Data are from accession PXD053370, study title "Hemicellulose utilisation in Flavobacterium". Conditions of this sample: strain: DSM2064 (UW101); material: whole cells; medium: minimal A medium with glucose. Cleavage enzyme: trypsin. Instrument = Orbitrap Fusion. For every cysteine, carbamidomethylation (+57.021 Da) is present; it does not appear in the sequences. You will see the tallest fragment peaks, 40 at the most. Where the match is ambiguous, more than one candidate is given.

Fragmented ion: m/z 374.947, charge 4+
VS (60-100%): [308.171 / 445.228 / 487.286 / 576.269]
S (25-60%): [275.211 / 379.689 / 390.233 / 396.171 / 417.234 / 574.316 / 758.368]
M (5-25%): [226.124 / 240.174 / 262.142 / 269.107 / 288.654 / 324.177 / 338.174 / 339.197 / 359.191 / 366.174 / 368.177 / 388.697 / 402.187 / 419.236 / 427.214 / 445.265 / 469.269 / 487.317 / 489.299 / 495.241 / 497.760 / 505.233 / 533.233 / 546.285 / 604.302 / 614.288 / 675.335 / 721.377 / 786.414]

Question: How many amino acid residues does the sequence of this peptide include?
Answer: Residue count: 13.

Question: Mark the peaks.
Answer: 275.211 -> y(2) +KK; 390.233 -> y(3) +D; 487.286 -> y(4) +P; 574.316 -> y(5) +S; 721.377 -> y(6) +F; 308.171 -> b(3) +AHV; 445.228 -> b(4) +H; 576.269 -> b(5) +M; 675.335 -> b(6) +V; 338.174 -> b(6)²⁺; 388.697 -> b(7)²⁺ +T; 469.269 -> y(4)-H2O; 427.214 -> b(4)-H2O; 758.368 -> b(7)-H2O; 379.689 -> b(7)-H2O²⁺; 417.234 -> a(4); 269.107 -> int. HM; 505.233 -> int. HVHM

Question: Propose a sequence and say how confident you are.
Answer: AHVHMVTFSPDKK (99%)

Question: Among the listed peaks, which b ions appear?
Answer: b3, b4, b5, b6 and b7.